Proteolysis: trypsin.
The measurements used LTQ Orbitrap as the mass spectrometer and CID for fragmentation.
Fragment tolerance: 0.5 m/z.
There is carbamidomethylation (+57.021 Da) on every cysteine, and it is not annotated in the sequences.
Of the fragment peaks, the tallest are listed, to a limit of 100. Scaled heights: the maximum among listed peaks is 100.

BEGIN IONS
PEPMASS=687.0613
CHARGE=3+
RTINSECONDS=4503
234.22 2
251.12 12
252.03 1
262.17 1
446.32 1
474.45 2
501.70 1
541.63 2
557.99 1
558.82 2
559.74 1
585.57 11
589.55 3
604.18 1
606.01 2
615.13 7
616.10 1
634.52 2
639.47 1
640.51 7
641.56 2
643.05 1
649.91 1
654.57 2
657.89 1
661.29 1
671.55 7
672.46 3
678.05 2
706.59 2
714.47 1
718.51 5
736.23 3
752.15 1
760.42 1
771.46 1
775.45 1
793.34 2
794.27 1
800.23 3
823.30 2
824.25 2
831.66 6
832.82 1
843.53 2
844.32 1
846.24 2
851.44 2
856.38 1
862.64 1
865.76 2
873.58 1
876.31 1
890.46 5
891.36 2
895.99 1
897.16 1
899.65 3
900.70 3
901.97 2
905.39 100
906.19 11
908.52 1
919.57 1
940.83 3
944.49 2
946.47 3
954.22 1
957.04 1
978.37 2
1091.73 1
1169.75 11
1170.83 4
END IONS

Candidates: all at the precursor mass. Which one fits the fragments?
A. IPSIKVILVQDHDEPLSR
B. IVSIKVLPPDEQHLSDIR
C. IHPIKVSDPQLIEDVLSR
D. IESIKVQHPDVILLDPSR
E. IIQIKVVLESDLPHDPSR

C fits best.

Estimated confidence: 99%
Matched peaks:
251.12 → b2
585.57 → y10^2+
606.01 → b11-18^2+
615.13 → b11^2+
718.51 → y6
800.23 → y14^2+
831.66 → y7
832.82 → y7 M+1
899.65 → b16^2+
905.39 → y16^2+
944.49 → y8
1169.75 → y10
1170.83 → y10 M+1